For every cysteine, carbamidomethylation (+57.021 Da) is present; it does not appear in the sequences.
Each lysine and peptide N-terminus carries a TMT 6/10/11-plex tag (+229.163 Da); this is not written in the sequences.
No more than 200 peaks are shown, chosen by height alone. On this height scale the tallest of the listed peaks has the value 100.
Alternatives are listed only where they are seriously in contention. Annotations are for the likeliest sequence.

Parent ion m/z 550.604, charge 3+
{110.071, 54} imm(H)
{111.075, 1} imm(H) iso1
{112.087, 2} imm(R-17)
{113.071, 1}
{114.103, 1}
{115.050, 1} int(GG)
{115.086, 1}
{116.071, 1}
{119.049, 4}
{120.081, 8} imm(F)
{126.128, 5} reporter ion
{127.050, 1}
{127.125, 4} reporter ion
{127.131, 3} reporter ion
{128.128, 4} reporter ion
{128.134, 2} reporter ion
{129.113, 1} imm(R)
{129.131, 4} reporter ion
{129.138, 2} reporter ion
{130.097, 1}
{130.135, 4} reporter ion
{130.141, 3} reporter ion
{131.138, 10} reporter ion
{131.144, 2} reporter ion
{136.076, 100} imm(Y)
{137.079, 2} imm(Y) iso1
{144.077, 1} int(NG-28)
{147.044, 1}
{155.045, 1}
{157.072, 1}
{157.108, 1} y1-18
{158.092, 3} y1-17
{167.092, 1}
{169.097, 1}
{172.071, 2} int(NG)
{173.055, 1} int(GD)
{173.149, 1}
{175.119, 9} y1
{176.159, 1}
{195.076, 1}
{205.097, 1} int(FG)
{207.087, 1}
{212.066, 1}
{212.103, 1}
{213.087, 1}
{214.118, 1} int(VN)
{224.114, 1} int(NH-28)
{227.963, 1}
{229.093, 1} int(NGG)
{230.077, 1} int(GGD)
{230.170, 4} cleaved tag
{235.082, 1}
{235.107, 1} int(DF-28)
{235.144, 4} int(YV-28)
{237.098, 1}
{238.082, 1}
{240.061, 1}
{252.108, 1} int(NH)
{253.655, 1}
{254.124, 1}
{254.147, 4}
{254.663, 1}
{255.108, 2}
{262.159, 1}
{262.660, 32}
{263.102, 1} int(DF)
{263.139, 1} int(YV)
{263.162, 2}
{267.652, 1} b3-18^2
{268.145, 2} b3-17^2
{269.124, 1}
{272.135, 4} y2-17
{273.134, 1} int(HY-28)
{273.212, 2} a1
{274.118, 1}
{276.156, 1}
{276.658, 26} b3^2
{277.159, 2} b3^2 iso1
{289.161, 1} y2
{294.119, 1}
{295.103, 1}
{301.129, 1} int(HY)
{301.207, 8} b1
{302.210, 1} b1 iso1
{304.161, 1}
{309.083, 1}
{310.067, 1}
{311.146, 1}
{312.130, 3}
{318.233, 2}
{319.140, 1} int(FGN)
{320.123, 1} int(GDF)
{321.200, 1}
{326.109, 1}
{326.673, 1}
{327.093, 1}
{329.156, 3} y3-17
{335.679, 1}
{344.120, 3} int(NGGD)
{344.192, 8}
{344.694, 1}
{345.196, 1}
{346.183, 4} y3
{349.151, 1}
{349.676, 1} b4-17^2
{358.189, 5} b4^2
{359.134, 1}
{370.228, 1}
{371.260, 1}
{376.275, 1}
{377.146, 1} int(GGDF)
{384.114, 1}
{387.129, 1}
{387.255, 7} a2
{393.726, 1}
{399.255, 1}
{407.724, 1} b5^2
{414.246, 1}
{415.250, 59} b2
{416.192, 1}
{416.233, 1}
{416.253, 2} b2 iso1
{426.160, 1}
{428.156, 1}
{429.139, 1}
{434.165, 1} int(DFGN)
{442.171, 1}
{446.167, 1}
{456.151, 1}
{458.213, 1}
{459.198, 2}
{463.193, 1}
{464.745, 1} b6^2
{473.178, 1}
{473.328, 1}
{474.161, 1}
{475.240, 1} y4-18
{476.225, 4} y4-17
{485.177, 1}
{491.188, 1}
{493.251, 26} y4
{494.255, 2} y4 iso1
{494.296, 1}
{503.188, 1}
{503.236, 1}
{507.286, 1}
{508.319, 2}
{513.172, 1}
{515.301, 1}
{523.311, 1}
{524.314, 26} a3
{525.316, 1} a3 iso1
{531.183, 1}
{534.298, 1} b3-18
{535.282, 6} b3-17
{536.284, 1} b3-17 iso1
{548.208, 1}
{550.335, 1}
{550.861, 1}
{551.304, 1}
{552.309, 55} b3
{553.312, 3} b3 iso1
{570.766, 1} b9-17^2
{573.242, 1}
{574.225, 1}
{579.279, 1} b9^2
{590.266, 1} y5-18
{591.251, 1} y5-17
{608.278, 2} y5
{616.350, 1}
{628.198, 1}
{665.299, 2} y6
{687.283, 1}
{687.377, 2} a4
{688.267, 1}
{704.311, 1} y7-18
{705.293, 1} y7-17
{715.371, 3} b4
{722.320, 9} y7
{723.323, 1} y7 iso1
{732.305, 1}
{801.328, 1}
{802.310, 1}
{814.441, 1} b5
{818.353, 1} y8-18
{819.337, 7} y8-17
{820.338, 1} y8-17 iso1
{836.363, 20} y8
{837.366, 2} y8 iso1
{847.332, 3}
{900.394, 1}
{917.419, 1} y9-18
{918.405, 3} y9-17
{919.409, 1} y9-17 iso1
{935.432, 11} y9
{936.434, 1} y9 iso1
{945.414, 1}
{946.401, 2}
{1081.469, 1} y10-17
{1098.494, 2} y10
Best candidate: ANHYVNGGDFGNR [99%]
Formula: C68[13C]4H105N22[15N]O22
Monoisotopic mass: 1648.7909 Da
Matched intensity: 82%
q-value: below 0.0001
Source protein: Large ribosomal subunit protein uL30 (RpL7, P32100)
Protein positions: 228-240
Organism: Drosophila melanogaster
Observed mass: 1648.790 Da
Order not shown by the fragments: none

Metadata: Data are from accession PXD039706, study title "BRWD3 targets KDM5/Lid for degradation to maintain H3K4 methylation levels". The biological material was derived from Drosophila melanogaster. Sample conditions: material: embryos; time: 18-24 h after egg laying; extract: anti-HA immunoprecipitation; mixed conditions: BRWD3-HA IP and Oregon-R control IP, 3 replicates each. Protein digestion was performed with trypsin. Which instrument and fragmentation? Orbitrap Fusion and HCD.